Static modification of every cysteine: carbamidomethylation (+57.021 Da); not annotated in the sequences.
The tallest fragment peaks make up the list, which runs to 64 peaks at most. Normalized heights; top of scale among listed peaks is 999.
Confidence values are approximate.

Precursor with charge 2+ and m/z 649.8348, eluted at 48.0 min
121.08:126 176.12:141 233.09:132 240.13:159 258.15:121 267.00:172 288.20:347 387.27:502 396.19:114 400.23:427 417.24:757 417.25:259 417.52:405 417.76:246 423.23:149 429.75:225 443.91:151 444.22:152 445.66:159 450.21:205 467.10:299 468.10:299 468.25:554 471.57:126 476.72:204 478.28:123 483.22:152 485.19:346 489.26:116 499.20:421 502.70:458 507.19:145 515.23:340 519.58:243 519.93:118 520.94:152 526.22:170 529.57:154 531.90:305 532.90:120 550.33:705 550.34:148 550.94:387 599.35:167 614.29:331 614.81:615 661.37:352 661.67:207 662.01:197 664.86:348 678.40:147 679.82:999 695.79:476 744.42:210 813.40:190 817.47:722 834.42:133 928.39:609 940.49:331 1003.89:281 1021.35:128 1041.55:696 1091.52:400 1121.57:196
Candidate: EKTDFQYIVR
Reliability: fairly confident
Other contenders: none found
Modified residues: none
Precursor mass error: -8.9 ppm
Matched intensity: 16%
Bonds covered: 5 of 9
Protein match: Small ribosomal subunit protein uS13 (rps13, A0A1N5VTS0)
Position in protein: 6-15
Observed mass: 1297.655 Da
Annotated peaks:
121.08 126 unassigned
176.12 141 unassigned
233.09 132 unassigned
240.13 159 b2-H2O
258.15 121 b2
267.00 172 unassigned
288.20 347 unassigned
387.27 502 y3
396.19 114 unassigned
400.23 427 unassigned
417.24 757 unassigned
417.25 259 unassigned
417.52 405 unassigned
417.76 246 unassigned
423.23 149 unassigned
429.75 225 unassigned
443.91 151 unassigned
444.22 152 unassigned
445.66 159 unassigned
450.21 205 unassigned
467.10 299 unassigned
468.10 299 unassigned
468.25 554 unassigned
471.57 126 unassigned
476.72 204 unassigned
478.28 123 unassigned
483.22 152 unassigned
485.19 346 unassigned
489.26 116 unassigned
499.20 421 unassigned
502.70 458 unassigned
507.19 145 unassigned
515.23 340 unassigned
519.58 243 unassigned
519.93 118 unassigned
520.94 152 unassigned
526.22 170 unassigned
529.57 154 unassigned
531.90 305 unassigned
532.90 120 unassigned
550.33 705 y4
550.34 148 unassigned
550.94 387 unassigned
599.35 167 unassigned
614.29 331 unassigned
614.81 615 unassigned
661.37 352 y5-NH3
661.67 207 unassigned
662.01 197 unassigned
664.86 348 unassigned
678.40 147 y5
679.82 999 unassigned
695.79 476 unassigned
744.42 210 unassigned
813.40 190 unassigned
817.47 722 unassigned
834.42 133 unassigned
928.39 609 unassigned
940.49 331 y7
1003.89 281 unassigned
1021.35 128 unassigned
1041.55 696 y8
1091.52 400 unassigned
1121.57 196 unassigned

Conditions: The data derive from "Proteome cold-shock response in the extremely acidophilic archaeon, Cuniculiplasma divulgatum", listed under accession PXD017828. The sample was prepared from Cuniculiplasma divulgatum. Conditions of this sample: strain: S5 (JCM 30642T); material: cells; medium: modified DSMZ medium 88. Protease for the digest: trypsin.